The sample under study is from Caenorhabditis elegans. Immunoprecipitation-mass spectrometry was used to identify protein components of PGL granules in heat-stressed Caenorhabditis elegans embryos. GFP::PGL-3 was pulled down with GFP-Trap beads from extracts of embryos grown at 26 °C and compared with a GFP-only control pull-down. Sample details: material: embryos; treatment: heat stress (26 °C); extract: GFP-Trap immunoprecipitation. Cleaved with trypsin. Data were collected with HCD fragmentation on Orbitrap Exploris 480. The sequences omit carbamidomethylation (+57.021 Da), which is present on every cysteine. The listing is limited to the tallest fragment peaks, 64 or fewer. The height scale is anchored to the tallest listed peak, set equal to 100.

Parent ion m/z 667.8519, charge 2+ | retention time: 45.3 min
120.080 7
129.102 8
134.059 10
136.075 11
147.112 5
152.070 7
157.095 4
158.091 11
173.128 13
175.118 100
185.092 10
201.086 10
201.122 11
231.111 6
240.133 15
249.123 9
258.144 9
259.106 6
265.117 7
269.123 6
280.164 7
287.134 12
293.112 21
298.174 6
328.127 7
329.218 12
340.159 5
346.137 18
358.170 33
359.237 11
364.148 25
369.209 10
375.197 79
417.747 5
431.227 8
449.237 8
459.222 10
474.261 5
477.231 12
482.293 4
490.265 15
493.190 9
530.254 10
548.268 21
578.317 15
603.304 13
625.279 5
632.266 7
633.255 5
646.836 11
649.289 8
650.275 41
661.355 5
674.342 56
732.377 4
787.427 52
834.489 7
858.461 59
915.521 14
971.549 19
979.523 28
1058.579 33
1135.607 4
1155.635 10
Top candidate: unidentified
Precursor neutral mass: 1333.689 Da